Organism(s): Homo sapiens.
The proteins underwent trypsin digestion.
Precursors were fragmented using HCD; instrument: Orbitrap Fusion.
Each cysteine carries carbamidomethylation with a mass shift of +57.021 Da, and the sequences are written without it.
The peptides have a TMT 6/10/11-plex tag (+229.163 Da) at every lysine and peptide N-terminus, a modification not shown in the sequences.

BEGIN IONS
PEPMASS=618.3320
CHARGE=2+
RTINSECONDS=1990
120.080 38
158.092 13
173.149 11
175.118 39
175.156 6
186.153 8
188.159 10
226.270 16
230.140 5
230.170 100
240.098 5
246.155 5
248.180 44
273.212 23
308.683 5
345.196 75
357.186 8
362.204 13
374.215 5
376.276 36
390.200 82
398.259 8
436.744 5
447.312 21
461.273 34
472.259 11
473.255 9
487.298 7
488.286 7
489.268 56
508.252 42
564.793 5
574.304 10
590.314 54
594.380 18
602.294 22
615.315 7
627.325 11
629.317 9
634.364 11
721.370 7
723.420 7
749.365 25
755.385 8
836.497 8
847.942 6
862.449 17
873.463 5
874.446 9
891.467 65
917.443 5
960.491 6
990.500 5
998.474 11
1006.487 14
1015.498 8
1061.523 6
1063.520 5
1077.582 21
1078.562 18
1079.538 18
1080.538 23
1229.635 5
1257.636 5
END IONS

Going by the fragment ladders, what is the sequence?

The precursor sits at m/z 618.3320 with charge 2+, so the neutral mass is 1234.649 Da.

For the y series, read from the C-terminus and start from water plus a proton (19.018):
y1 175.118: +156.100 = R
y2 246.155: +71.037 = A
y3 374.215: +128.060 = Q
y4 487.298: +113.083 = L/I
y5 634.364: +147.066 = F
y7 891.467: +257.103 = a mass that would fit A + W, or C(+57.02) + P, or E + Q
Remaining mass between the last y ion and MH+: 344.19 = a mass that would fit D, after taking off the terminal +229.16

Beginning at a proton (1.007), read the b ions from the N-terminus:
b1 345.196: +344.189 = a mass that would fit D, after taking off the terminal +229.16
b2 473.255: +128.059 = Q
b3 602.294: +129.039 = E
b4 749.365: +147.071 = F
b5 862.449: +113.084 = L/I
b6 990.500: +128.051 = Q
The gap from the last b ion to the whole peptide (MH+, less water) is 227.15, which corresponds to a mass that would fit A + R, or L/I + N, or Q + V

Result: (344.189 Da)QEFLQAR, incomplete where a mass is shown. Mass does not tell L from I, so L stands for either.

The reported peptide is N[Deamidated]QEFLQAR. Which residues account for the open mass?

[TMT6plex]-N[Deamidated] accounts for the 344.189 gap (calc. 344.190).
The peptide's calculated mass is 1234.651 Da.

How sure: 99%
Ion assignments: imm F 120.080, y1-NH3 158.092, y1 175.118, intact tag 230.170, y2 246.155, b1 345.196, y3-NH3 357.186, y3 374.215, internal EFL 390.200, b2 473.255, y4 487.298, a3 574.304, b3 602.294, y5 634.364, a4 721.370, b4 749.365, b5 862.449, y7-H2O 873.463, y7-NH3 874.446, y7 891.467, b6 990.500